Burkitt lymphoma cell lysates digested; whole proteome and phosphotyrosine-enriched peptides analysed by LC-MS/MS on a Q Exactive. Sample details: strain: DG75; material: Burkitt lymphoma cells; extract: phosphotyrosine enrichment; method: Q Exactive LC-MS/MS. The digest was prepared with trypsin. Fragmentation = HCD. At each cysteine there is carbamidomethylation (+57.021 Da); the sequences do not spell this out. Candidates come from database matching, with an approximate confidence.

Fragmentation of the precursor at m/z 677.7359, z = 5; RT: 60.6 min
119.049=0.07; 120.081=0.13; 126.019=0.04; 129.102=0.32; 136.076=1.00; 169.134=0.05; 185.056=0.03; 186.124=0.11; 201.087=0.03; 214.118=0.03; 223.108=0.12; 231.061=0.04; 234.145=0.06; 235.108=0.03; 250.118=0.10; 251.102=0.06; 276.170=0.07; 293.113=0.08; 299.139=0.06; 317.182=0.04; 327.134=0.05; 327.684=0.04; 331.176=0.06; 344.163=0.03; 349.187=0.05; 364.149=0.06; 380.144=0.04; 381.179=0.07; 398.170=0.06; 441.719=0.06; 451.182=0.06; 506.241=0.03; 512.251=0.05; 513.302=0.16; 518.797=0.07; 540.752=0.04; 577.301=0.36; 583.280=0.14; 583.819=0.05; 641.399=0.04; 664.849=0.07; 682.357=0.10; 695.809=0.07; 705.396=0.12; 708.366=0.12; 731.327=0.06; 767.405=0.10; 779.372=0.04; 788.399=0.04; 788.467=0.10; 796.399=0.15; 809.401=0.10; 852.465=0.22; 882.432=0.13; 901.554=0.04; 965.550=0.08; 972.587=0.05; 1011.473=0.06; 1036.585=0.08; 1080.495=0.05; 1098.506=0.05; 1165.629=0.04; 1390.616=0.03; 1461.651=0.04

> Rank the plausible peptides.
GKYYAVNYPLRDGIDDESYEAIFKPVM(+15.99)SK
ID confidence: firm, 99%

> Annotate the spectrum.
{"y2 +SK": 234.145, "y3 +M(+15.99)": 381.179, "y5 +PV": 577.301, "y6 +K": 705.396, "y7 +F": 852.465, "y8 +I": 965.550, "y9 +A": 1036.585, "y9(2+)": 518.797, "y10 +E": 1165.629, "y11(2+) +Y": 664.849, "y12(2+) +S": 708.366, "y21(3+)": 809.401, "b2 +GK": 186.124, "b3 +Y": 349.187, "b4 +Y": 512.251, "b6 +AV": 682.357, "b7 +N": 796.399, "y1-18": 129.102, "y3-64": 317.182, "y5-64": 513.302, "y6-64": 641.399, "y7-64": 788.467, "y8-64": 901.554, "y9-64": 972.587, "b3-18": 331.176, "b7-17": 779.372, "EA internal": 201.087, "VN internal": 214.118, "SY-28 internal": 223.108, "DD internal": 231.061, "YA internal": 235.108, "SY internal": 251.102, "FK internal": 276.170, "YE internal": 293.113, "YY-28 internal": 299.139, "YY internal": 327.134, "PVM(+15.99) internal": 344.163, "YEA internal": 364.149, "ESY internal": 380.144, "YYA internal": 398.170, "SYEA internal": 451.182, "Imm-F": 120.081, "Imm-Y": 136.076}

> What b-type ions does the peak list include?
b2, b3, b4, b6 and b7.